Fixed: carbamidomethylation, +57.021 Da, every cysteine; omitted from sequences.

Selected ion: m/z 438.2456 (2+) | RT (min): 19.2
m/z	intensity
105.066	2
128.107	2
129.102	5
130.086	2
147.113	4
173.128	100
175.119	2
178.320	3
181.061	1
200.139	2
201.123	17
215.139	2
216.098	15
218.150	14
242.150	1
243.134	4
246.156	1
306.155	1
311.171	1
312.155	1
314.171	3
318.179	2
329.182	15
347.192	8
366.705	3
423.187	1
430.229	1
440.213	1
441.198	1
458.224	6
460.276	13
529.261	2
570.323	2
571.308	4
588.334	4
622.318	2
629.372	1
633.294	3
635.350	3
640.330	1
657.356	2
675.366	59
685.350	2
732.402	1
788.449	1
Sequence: SLSQLEAK
Certainty: 0.50
Runners-up: SLSQIEAK (0.50)
Mass alone cannot separate the I and L versions.
Neutral mass: 874.477 Da
Peak labels (best match):
129.102: y1-H2O
130.086: y1-NH3
147.113: y1
173.128: a2
200.139: y2-H2O
201.123: b2
215.139: int. LE-CO
216.098: int. SQ
218.150: y2
242.150: int. QL
243.134: int. LE
314.171: int. LEA
329.182: y3-H2O
347.192: y3
458.224: int. SQLE
460.276: y4
570.323: y5-H2O
571.308: y5-NH3
588.334: y5
640.330: b6-H2O
657.356: y6-H2O
675.366: y6
788.449: y7

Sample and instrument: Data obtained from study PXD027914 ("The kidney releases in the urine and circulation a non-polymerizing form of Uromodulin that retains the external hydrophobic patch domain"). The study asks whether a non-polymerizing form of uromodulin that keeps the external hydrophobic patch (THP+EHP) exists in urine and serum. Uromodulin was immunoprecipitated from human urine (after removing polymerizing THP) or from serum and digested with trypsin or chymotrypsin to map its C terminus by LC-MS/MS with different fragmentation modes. Sample details: organism: Homo sapiens; method: Orbitrap Fusion Lumos, trypsin digest, EThcD. Digestion enzyme: trypsin. Fragmentation was carried out by HCD.